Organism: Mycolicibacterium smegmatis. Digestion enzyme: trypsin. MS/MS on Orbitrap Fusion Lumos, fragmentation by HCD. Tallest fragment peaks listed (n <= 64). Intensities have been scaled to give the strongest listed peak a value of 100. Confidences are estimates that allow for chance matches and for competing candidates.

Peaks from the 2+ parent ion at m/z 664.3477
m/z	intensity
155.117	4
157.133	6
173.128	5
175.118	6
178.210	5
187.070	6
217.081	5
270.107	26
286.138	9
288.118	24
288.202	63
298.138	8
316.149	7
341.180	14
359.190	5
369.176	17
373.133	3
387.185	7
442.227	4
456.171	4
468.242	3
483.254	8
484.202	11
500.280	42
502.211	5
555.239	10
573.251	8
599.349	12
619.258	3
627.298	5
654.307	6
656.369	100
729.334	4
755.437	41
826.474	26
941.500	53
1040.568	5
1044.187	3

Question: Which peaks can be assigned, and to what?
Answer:
* 175.118 = y1
* 187.070 = b2
* 217.081 = int(DT)
* 270.107 = b3-H2O
* 286.138 = int(VDA)
* 288.118 = b3
* 288.202 = y2
* 298.138 = int(DTV-H2O)
* 316.149 = int(DTV)
* 359.190 = a4
* 369.176 = b4-H2O
* 387.185 = b4
* 483.254 = y4-NH3
* 484.202 = b5-H2O
* 500.280 = y4
* 502.211 = b5
* 555.239 = b6-H2O
* 573.251 = b6
* 599.349 = y5
* 654.307 = b7-H2O
* 656.369 = y6
* 729.334 = b8
* 755.437 = y7
* 826.474 = y8
* 941.500 = y9
* 1040.568 = y10

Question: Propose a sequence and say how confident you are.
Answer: ADTVDAVGVPDLR
Certainty: very strong

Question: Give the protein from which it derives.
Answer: Galactofuranosyltransferase GlfT1 (glfT1, A0R5Z2), residues 175 to 187.

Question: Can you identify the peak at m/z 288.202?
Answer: The signal at m/z 288.202 is annotated y2: the last 2 residues (LR), charge 1+.